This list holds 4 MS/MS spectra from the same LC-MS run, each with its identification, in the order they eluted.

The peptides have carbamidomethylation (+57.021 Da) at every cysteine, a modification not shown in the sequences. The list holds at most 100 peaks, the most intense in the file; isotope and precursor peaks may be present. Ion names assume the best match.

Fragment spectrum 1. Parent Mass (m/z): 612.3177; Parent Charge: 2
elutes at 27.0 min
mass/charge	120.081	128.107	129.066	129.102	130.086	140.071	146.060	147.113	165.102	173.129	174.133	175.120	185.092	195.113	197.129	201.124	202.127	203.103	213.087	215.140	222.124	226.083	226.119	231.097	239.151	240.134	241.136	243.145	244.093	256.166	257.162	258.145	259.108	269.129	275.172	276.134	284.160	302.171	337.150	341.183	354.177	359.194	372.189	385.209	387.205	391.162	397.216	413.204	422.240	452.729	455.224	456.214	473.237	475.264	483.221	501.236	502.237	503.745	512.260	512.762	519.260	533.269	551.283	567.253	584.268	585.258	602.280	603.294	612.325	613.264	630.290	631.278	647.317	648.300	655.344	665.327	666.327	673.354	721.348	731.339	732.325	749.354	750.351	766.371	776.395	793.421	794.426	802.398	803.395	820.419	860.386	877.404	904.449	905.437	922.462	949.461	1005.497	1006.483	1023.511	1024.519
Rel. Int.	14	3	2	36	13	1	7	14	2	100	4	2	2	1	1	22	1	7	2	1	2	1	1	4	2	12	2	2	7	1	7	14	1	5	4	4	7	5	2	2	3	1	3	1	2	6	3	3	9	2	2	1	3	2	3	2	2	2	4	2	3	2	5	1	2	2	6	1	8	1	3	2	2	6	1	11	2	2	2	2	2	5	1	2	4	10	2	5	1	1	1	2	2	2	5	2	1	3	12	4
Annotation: 147.113: y1 +K | 275.172: y2 +Q | 422.240: y3 +F | 551.283: y4 +E | 665.327: y5 +N | 793.421: y6 +K | 397.216: y6 2+ | 922.462: y7 +E | 1023.511: y8 +T | 512.260: y8 2+ | 201.124: b2 +SL | 302.171: b3 +T | 673.354: b6 +EKN | 802.398: b7 +E | 949.461: b8 +F | 129.102: y1-H2O | 130.086: y1-NH3 | 257.162: y2-H2O | 258.145: y2-NH3 | 533.269: y4-H2O | 647.317: y5-H2O | 648.300: y5-NH3 | 776.395: y6-NH3 | 904.449: y7-H2O | 905.437: y7-NH3 | 452.729: y7-H2O 2+ | 1005.497: y8-H2O | 1006.483: y8-NH3 | 503.745: y8-NH3 2+ | 284.160: b3-H2O | 413.204: b4-H2O | 655.344: b6-H2O | 173.129: a2 | 197.129: LT-H2O internal | 203.103: TE-CO internal | 213.087: TE-H2O internal | 215.140: LT internal | 226.083: NE-H2O internal | 231.097: TE internal | 243.145: KN internal | 244.093: NE internal | 276.134: FQ internal | 341.183: TEK-H2O internal | 354.177: EKN-H2O internal | 359.194: TEK internal | 372.189: EKN internal | 391.162: NEF internal | 473.237: TEKN internal | 519.260: KNEF internal | 120.081: imm F | 174.133: a2 isotope | 202.127: b2 isotope | 512.762: y8 2+ isotope | 666.327: y5 isotope | 794.426: y6 isotope | 803.395: b7 isotope | 1024.519: y8 isotope
Suggested sequence: SLTEKNEFQK - very high, 99%
Modifications: none; Monoisotopic mass: 1222.6194 Da; Error: +1.2 ppm; Backbone bonds with an ion: 8 of 9; Protein: prolyl oligopeptidase (TDE_1195, Q73NF8); Location: 192-201; Measured neutral mass: 1222.621 Da

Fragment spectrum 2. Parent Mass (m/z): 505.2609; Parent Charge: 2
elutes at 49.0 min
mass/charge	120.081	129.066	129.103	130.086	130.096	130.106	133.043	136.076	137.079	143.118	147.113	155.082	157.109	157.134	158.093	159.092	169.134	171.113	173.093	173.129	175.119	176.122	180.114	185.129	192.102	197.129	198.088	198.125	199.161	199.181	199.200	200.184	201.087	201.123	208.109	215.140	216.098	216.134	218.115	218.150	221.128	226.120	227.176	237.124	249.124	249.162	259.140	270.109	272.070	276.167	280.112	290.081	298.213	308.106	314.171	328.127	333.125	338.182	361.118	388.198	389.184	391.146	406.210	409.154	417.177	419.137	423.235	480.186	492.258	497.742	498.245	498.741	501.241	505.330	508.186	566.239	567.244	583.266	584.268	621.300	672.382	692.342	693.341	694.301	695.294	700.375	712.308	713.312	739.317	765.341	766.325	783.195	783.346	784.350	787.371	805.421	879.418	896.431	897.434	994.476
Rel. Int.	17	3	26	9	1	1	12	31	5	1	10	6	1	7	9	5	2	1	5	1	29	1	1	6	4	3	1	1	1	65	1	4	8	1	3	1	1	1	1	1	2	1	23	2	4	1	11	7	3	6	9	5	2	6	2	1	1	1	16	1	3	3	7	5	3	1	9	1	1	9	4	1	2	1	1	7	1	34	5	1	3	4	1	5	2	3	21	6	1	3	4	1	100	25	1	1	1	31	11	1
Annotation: 175.119: y1 +R | 276.167: y2 +T | 423.235: y3 +F | 583.266: y4 +C | 712.308: y5 +E | 783.346: y6 +A | 896.431: y7 +L | 227.176: b2 +IL | 298.213: b3 +A | 157.109: y1-H2O | 158.093: y1-NH3 | 259.140: y2-NH3 | 406.210: y3-NH3 | 566.239: y4-NH3 | 694.301: y5-H2O | 765.341: y6-H2O | 766.325: y6-NH3 | 199.181: a2 | 157.134: LA-CO internal | 173.093: AE-CO internal | 185.129: LA internal | 201.087: AE internal | 221.128: FT-CO internal | 249.124: FT internal | 272.070: EC-H2O internal | 280.112: CF-CO internal | 290.081: EC internal | 308.106: CF internal | 314.171: LAE internal | 361.118: AEC internal | 391.146: CFT-H2O internal | 409.154: CFT internal | 508.186: AECF internal | 120.081: imm F | 133.043: imm C(cam) | 176.122: y1 isotope | 200.184: a2 isotope | 567.244: y4-NH3 isotope | 584.268: y4 isotope | 713.312: y5 isotope | 784.350: y6 isotope | 897.434: y7 isotope
Suggested sequence: ILAECFTR - very high, 99%
Modifications: only the fixed ones; Monoisotopic mass: 1008.5063 Da; Error: +1.0 ppm; Backbone bonds with an ion: 7 of 7; Protein: V-type ATP synthase beta chain (atpB, Q73M29); Location: 407-414; Measured neutral mass: 1008.507 Da

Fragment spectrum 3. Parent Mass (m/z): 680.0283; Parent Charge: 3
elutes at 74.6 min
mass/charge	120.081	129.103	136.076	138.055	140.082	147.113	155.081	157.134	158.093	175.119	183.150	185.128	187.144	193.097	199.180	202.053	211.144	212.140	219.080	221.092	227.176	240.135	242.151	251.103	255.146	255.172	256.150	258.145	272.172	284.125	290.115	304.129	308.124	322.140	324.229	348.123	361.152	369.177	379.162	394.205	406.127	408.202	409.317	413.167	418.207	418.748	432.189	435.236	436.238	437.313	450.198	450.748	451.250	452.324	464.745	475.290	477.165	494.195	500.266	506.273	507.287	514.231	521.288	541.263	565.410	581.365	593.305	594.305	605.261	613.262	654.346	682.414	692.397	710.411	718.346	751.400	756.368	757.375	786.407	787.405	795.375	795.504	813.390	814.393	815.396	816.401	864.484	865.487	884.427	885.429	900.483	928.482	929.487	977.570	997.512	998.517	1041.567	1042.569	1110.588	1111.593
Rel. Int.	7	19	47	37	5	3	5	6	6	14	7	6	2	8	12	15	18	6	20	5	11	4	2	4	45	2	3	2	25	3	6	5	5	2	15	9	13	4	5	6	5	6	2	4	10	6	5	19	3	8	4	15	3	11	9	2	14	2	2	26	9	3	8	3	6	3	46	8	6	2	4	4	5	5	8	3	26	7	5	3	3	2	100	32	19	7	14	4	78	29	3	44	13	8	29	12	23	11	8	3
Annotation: 175.119: y1 +R | 272.172: y2 +P | 435.236: y3 +Y | 506.273: y4 +A | 593.305: y5 +S | 756.368: y6 +Y | 813.390: y7 +G | 884.427: y8 +A | 997.512: y9 +L | 1110.588: y10 +L | 219.080: b2 +AM[Oxidation] | 348.123: b3 +E | 477.165: b4 +E | 605.261: b5 +K | 408.202: b7 2+ +PL | 928.482: b8 +I | 464.745: b8 2+ | 1041.567: b9 +L | 521.288: b9 2+ | 158.093: y1-NH3 | 255.146: y2-NH3 | 418.207: y3-NH3 | 795.375: y7-H2O | 155.081: b2-CH4SO | 284.125: b3-CH4SO | 413.167: b4-CH4SO | 541.263: b5-CH4SO | 751.400: b7-CH4SO | 864.484: b8-CH4SO | 977.570: b9-CH4SO | 900.483: a8 | 157.134: LA-CO internal | 183.150: PL-CO internal | 185.128: LA internal | 193.097: GY-CO internal | 199.180: LI-CO internal | 211.144: PL internal | 221.092: GY internal | 227.176: LI internal | 240.135: EK-H2O internal | 242.151: LAG internal | 251.103: YS internal | 258.145: EK internal | 290.115: GYS-H2O internal | 304.129: YSA-H2O internal | 308.124: GYS internal | 322.140: YSA internal | 324.229: PLI internal | 379.162: AGYS internal | 406.127: M[Oxidation]EE internal | 437.313: PLIL internal | 452.324: KPLI internal | 136.076: imm Y | 256.150: y2-NH3 isotope | 436.238: y3 isotope | 594.305: y5 isotope | 757.375: y6 isotope | 814.393: y7 isotope | 815.396: y7 2nd isotope | 816.401: y7 3rd isotope | 865.487: b8-CH4SO isotope | 885.429: y8 isotope | 929.487: b8 isotope | 998.517: y9 isotope | 1042.569: b9 isotope | 1111.593: y10 isotope
Suggested sequence: AM[Oxidation]EEKPLILLAGYSAYPR - very high, 99%
Modifications: oxidation on M2; Monoisotopic mass: 2037.0605 Da; Error: +1.3 ppm; Backbone bonds with an ion: 15 of 17; Protein: Serine hydroxymethyltransferase (glyA, Q73JA7); Location: 224-241; Measured neutral mass: 2037.063 Da

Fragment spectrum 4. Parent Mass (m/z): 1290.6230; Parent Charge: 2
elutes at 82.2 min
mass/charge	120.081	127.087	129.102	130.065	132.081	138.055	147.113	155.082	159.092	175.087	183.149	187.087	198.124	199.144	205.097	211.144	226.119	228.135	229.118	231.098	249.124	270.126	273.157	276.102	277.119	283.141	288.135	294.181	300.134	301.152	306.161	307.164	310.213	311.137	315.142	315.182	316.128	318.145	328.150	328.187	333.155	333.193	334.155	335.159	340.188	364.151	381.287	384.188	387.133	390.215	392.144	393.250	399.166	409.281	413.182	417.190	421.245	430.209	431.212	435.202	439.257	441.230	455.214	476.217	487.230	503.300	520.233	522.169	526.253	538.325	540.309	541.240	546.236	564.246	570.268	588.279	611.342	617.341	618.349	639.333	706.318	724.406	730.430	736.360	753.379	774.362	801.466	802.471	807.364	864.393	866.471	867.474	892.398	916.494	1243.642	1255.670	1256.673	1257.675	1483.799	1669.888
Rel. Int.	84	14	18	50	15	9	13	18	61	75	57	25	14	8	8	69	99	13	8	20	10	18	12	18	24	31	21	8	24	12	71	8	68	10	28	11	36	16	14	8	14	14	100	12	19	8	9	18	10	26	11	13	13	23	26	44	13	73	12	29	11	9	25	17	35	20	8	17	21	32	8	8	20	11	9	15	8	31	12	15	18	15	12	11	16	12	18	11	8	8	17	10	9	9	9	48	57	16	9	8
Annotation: 205.097: y1 +W | 333.155: y2 +Q | 430.209: y3 +P | 487.230: y4 +G | 588.279: y5 +T | 774.362: y6 +W | 334.155: b2 +FW | 435.202: b3 +T | 564.246: b4 +E | 187.087: y1-H2O | 316.128: y2-NH3 | 413.182: y3-NH3 | 570.268: y5-H2O | 417.190: b3-H2O | 546.236: b4-H2O | 306.161: a2 | 283.141: GPQ internal | 310.213: PIV internal | 328.150: TEP internal | 328.187: VVE internal | 340.188: EPI internal | 384.188: TGPQ internal | 392.144: DFE internal | 409.281: PIVV internal | 439.257: EPIV internal | 538.325: PIVVE internal | 724.406: PIVVEW internal | 120.081: imm F | 159.092: imm W | 307.164: a2 isotope | 335.159: b2 isotope | 431.212: y3 isotope
Suggested sequence: FWTEPIVVEWKDFEWTGPQW - high, 90%
Modifications: none; Monoisotopic mass: 2579.2161 Da; Error: +5.9 ppm; Backbone bonds with an ion: 9 of 19; Protein: Pathogen-specific surface antigen, putative (TDE_1511, Q73MJ7); Location: 189-208; Measured neutral mass: 2579.231 Da

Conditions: Organism(s): Treponema denticola ATCC 35405. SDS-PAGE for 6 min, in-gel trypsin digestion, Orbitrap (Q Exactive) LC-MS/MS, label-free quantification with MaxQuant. Peptides were produced with trypsin as the protease. The mass spectrometer used was Q Exactive, with HCD as the fragmentation method.